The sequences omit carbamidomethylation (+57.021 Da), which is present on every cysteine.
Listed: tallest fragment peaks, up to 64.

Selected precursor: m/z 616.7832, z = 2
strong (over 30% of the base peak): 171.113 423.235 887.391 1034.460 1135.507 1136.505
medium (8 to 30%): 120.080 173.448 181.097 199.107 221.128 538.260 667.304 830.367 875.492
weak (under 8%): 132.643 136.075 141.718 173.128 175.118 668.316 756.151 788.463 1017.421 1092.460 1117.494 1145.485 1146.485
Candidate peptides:
- PTFGYEDFTR, very strong
Mods: none
Calculated mass: 1231.5510 Da
Error: +0.7 ppm
Bonds covered: 8 of 9
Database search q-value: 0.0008
Protein: Sestrin-2 (SESN2, P58004)
Position in protein: 319-328
Organism: Homo sapiens
Neutral mass: 1231.552 Da
Stretches of unproven order: F8-T9
Ions assigned:
175.12  y1
423.24  y3
538.26  y4
667.30  y5
830.37  y6
887.39  y7
1034.46  y8
1135.51  y9
199.11  b2
1017.42  y8-NH3
1117.49  y9-H2O
181.10  b2-H2O
171.11  a2
120.08  F immonium
136.08  Y immonium
1136.51  y9 iso1

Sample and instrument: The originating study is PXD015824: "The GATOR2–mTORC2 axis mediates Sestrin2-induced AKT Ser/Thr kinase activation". In terms of species, the sample is from Homo sapiens. Conditions of this sample: strain: HepG2; material: cell lysate; extract: anti-Flag pull-down; time: 24 h after adenovirus. Cleavage enzyme: trypsin. Fragmentation was carried out by HCD, with Orbitrap Fusion as the instrument.